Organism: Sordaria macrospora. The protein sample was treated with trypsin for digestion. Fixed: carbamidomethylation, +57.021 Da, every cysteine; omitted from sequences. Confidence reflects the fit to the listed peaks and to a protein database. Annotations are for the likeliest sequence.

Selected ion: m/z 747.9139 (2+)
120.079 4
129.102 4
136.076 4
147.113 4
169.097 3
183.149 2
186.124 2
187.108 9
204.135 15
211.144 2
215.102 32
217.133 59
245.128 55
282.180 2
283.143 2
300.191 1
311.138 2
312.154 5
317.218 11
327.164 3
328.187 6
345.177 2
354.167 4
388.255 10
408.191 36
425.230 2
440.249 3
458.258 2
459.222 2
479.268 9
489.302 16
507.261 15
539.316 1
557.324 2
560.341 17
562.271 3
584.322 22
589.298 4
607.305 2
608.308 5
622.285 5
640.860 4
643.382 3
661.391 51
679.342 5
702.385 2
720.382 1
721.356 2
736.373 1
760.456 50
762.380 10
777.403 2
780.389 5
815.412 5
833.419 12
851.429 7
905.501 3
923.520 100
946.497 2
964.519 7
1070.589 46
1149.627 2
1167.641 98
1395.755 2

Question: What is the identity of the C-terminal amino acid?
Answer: K = lysine.

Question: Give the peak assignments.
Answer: 147.11 y1, 204.14 y2, 317.22 y3, 388.26 y4, 489.30 y5, 560.34 y6, 661.39 y7, 760.46 y8, 923.52 y9, 1070.59 y10, 1167.64 y11, 584.32 y11^2, 640.86 y12^2, 1395.76 y13, 215.10 b2, 328.19 b3, 129.10 y1-H2O, 186.12 y2-H2O, 643.38 y7-H2O, 905.50 y9-H2O, 1149.63 y11-H2O, 187.11 a2, 300.19 a3, 183.15 internal-IP-CO, 211.14 internal-IP, 217.13 internal-PF-CO, 245.13 internal-PF, 283.14 internal-FY-CO, 311.14 internal-FY, 345.18 internal-TATA, 408.19 internal-PFY, 507.26 internal-PFYV, 608.31 internal-PFYVT, 679.34 internal-PFYVTA, 120.08 immonium F, 136.08 immonium Y

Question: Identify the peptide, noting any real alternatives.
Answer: VDIPFYVTATALGK, near certain, 99%